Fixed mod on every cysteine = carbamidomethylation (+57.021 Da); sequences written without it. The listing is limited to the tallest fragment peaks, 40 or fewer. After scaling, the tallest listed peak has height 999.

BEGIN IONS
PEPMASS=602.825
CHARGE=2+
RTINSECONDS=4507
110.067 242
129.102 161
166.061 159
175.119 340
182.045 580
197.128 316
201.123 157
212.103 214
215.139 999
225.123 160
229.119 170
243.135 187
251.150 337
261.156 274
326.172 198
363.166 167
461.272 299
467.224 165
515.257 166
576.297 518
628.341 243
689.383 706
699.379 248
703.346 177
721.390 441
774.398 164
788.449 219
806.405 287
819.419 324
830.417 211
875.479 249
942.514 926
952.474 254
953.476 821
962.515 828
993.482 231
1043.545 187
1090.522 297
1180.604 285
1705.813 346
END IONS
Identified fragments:
* 129.102 = y1-H2O
* 215.139 = a2
* 225.123 = b2-H2O
* 243.135 = b2
* 261.156 = y2
* 461.272 = y4
* 576.297 = y5
* 689.383 = y6
* 788.449 = y7
* 875.479 = y8
* 962.515 = y9
ID: EISSVLDSLNK [0.99]
Chemical formula: C51H89N13O20; Calculated mass: 1203.6347 Da; Intensity explained: 35%; Cleavages seen: 7 of 10; Precursor neutral mass: 1203.635 Da

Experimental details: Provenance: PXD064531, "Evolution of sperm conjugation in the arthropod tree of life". Recorded for this sample: organism: Cuerna striata; material: spermatostyles (pooled from several males); extract: SDS-PAGE gel slice, in-gel tryptic digest; fraction: gel slice 2. Digest: trypsin. Measured on Orbitrap Fusion Lumos.